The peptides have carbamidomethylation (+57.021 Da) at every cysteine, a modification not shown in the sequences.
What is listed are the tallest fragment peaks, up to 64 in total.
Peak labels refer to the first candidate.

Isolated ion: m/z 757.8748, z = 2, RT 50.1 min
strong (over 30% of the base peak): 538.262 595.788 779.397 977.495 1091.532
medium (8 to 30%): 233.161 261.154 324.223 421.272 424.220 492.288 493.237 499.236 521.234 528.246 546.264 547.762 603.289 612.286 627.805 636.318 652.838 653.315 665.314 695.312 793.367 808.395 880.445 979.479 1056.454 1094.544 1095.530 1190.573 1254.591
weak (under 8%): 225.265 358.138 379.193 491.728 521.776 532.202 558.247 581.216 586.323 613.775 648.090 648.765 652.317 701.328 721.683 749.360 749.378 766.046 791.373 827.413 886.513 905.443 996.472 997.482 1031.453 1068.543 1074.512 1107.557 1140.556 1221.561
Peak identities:
ion	m/z
a2	233.161
b2	261.154
b3	424.220
y4	492.288
b4-17	521.234
b4	538.262
y11^2	627.805
parent-17^2	749.360
y7	779.397
y8	880.445
y9	977.495
y10-17	1074.512
y10	1091.532
y11	1254.591
Peptide call: FIYNPTTGEFLGR - 0.99
Modified residues: none; Chemical formula: C71H103N17O20; Error: -14.2 ppm; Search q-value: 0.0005; Neutral mass: 1513.735 Da; Termini: one end was not made by the enzyme

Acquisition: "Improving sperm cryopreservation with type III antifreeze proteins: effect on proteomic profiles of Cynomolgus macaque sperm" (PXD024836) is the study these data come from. Sample conditions: organism: Macaca fascicularis; material: sperm. The peptides come from proteins digested with trypsin. Instrument for these spectra: timsTOF Pro.